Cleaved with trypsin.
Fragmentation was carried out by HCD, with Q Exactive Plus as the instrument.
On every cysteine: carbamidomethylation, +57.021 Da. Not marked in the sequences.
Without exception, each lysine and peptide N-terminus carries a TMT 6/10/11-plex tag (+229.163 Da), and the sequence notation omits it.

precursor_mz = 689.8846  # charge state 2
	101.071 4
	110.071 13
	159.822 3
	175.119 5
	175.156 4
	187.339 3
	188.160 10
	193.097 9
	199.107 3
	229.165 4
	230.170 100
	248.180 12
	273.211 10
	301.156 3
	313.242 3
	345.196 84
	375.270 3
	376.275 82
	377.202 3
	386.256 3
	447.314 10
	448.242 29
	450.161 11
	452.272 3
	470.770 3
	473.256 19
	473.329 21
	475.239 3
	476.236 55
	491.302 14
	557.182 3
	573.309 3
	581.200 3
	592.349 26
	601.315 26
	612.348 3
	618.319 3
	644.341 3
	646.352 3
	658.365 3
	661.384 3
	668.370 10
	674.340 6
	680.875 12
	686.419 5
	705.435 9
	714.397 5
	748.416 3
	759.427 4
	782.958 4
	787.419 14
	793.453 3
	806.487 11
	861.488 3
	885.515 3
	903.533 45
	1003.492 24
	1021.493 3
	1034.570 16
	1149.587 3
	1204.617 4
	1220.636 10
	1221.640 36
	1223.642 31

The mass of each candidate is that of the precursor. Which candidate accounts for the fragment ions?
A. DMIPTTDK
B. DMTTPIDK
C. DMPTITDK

Option C: DMPTITDK.

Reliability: high
Fragment ions:
199.107 → int PT
230.170 → cleaved tag
345.196 → b_1
376.275 → y_1
448.242 → a_2
452.272 → y_6²⁺
476.236 → b_2
491.302 → y_2
592.349 → y_3
674.340 → b_4
680.875 → precursor-H2O²⁺
705.435 → y_4
759.427 → a_5
787.419 → b_5
806.487 → y_5
885.515 → y_6-H2O
903.533 → y_6
1003.492 → b_7
1034.570 → y_7